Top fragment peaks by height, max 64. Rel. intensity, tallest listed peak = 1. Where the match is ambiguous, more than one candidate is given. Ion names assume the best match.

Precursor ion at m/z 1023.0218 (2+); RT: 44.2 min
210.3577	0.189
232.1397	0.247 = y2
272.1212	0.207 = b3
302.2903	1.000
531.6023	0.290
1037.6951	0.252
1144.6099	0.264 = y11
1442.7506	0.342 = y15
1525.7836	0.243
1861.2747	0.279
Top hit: PSSAIM[Oxidation]GAGLGQDVALLTDGR
Confidence: uncertain
Could also be: none found

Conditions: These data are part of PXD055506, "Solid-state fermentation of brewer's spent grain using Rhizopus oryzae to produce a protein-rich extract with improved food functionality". The study covers Hordeum vulgare and Rhizopus arrhizus. Recorded for this sample: treatment: solid-state fermentation with Rhizopus oryzae; material: brewer's spent grain. The protease here was trypsin. Fragment spectra were generated by HCD and measured on Q Exactive HF.